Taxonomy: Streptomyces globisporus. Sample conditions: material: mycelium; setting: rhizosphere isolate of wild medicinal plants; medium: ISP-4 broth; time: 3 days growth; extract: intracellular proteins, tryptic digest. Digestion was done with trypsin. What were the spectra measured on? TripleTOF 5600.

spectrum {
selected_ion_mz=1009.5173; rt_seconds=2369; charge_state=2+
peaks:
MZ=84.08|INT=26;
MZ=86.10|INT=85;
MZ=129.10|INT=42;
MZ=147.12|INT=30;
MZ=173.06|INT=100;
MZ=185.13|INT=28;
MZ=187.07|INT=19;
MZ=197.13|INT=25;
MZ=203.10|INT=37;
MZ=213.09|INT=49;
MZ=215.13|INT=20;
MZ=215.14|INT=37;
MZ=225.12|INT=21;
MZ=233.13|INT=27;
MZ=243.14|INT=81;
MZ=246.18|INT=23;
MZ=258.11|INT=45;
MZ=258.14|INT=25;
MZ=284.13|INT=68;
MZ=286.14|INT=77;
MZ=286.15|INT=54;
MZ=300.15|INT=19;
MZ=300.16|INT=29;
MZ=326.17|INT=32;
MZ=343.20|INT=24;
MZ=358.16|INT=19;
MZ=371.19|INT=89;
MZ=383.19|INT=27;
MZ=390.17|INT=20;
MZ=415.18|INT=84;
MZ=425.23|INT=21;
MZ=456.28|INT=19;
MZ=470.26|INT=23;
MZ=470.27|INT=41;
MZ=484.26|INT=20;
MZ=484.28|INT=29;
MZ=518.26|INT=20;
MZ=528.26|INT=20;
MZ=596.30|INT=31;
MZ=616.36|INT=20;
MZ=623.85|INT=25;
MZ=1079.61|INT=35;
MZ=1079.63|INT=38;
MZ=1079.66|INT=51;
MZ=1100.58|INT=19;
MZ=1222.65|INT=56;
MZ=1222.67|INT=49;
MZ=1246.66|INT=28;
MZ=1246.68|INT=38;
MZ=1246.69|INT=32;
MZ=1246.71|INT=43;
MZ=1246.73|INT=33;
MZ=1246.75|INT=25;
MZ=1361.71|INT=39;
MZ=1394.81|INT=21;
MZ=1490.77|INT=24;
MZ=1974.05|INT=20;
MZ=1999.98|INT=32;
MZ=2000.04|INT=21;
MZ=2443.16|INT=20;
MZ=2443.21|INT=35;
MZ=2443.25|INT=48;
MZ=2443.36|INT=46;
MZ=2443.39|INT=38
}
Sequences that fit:
1. [Carbamyl]-EIELEDPYEKIGAELVK, 90%
Modifications: carbamylation on the N-terminus; Calculated monoisotopic mass: 2017.0256 Da; Mass error: -2.7 ppm; Bonds covered: 8 of 16; Protein's organism: Streptomyces globisporus; Observed mass: 2017.020 Da; Order not shown by the fragments: P7-I11, G12-L15, V16-K17
Marked peaks: 86.10 -> immonium L/I | 173.06 -> b1 | 246.18 -> y2 | 258.14 -> a2 | 286.14 -> b2 | 358.16 -> internal LED | 371.19 -> internal IGAE | 390.17 -> internal PYE | 415.18 -> b3 | 518.26 -> internal PYEK | 528.26 -> b4 | 616.36 -> y6 | 623.85 -> y11(2+) | 1246.71 -> y11 | 1361.71 -> y12 | 1490.77 -> y13